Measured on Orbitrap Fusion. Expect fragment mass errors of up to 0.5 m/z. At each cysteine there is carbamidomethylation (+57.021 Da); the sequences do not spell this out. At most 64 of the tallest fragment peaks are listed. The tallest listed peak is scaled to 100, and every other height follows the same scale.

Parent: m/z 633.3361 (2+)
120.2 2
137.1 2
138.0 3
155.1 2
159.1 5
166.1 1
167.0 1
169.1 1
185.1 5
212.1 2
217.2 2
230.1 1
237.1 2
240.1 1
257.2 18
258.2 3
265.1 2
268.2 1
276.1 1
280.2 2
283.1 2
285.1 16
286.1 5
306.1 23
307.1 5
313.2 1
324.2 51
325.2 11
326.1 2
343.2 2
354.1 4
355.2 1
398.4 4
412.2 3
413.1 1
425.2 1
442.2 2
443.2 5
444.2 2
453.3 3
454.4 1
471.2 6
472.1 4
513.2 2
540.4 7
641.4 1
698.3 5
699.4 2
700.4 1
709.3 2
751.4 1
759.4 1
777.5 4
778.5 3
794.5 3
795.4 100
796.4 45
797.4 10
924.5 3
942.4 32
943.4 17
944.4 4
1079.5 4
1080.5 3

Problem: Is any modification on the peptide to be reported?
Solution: Yes, modified as follows: a heavy SILAC label on R12.

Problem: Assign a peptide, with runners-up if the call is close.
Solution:
- SVHFPGQAVGTR[+10.0083] | confident

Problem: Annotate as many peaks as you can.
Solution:
120.2	Imm-F
159.1	a2
185.1	y1
286.1	y2
306.1	b3-H2O
324.2	b3
343.2	y3
398.4	y8^2+
442.2	y4
443.2	a4
453.3	b4-H2O
471.2	b4
513.2	y5
698.3	y7
699.4	y7 isotope
777.5	y8-H2O
795.4	y8
796.4	y8 isotope
924.5	y9-H2O
942.4	y9
943.4	y9 isotope
1079.5	y10
1080.5	y10 isotope

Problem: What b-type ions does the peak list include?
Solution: b3 and b4.

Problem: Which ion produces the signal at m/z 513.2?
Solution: Peak m/z 513.2 -> y5: the last 5 residues (AVGTR), charge 1+.

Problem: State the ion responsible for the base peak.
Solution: The peak at m/z 795.4 is y8: the last 8 residues (PGQAVGTR), charge 1+.

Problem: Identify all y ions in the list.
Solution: y1, y2, y3, y4, y5, y7, y8, y9 and y10.